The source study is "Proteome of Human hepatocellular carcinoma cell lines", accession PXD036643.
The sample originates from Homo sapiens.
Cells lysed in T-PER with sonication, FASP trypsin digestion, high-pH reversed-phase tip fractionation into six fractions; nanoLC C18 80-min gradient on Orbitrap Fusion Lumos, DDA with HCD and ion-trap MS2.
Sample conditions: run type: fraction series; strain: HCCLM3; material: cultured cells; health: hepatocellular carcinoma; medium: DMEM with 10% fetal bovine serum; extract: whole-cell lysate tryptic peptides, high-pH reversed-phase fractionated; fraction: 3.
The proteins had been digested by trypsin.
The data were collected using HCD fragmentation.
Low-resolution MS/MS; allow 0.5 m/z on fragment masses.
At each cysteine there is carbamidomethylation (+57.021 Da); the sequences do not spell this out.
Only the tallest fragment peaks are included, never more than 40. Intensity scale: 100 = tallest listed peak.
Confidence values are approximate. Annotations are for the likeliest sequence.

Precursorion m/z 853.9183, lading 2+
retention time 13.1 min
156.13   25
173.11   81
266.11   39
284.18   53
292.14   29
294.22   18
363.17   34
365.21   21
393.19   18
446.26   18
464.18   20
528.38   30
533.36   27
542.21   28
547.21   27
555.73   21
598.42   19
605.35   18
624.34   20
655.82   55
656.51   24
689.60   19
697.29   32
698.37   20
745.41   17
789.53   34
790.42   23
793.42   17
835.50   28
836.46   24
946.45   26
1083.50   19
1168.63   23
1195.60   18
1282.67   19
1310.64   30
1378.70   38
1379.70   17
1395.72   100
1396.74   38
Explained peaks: {"y2": 284.18, "y5": 624.34, "y12": 1378.70, "b9": 946.45, "b10": 1083.50, "b10^2": 542.21, "b12": 1310.64, "b12^2": 655.82, "y2-18": 266.11, "a2": 173.11, "a11": 1168.63, "a12": 1282.67, "y12+i": 1379.70}
Leading candidate: TVQGSGHQEHINIHK with a sodium ion in place of a proton (+21.982 Da) (unlocalised) (40%)
Measured neutral mass: 1705.822 Da